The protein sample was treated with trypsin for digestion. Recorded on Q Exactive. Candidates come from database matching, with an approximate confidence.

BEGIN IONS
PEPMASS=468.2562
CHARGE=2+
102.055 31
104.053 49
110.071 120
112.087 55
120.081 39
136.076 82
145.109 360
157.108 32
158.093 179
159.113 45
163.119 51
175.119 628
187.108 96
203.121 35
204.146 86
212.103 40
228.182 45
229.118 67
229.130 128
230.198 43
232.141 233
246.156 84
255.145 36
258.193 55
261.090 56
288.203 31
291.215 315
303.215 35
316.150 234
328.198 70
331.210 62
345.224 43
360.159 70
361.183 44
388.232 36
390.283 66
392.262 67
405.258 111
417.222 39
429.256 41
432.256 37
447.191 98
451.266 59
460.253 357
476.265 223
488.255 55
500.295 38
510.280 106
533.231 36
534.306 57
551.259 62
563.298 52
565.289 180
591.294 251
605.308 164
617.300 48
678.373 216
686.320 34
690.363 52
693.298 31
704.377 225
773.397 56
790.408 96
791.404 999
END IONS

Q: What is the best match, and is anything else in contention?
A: [iTRAQ4plex]-SVEMVAR
Chance of being right: 0.99
Competing matches: none

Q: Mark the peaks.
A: 102.055 -> E immonium, 104.053 -> M immonium, 112.087 -> R-NH3 immonium, 145.109 -> cleaved tag, 157.108 -> y1-H2O, 158.093 -> y1-NH3, 175.119 -> y1, 204.146 -> a1, 229.130 -> y2-NH3, 232.141 -> b1, 246.156 -> y2, 303.215 -> a2, 328.198 -> y3-NH3, 331.210 -> b2, 345.224 -> y3, 360.159 -> int(VEM), 432.256 -> a3, 460.253 -> b3, 476.265 -> y4, 563.298 -> a4, 591.294 -> b4, 605.308 -> y5, 690.363 -> b5, 704.377 -> y6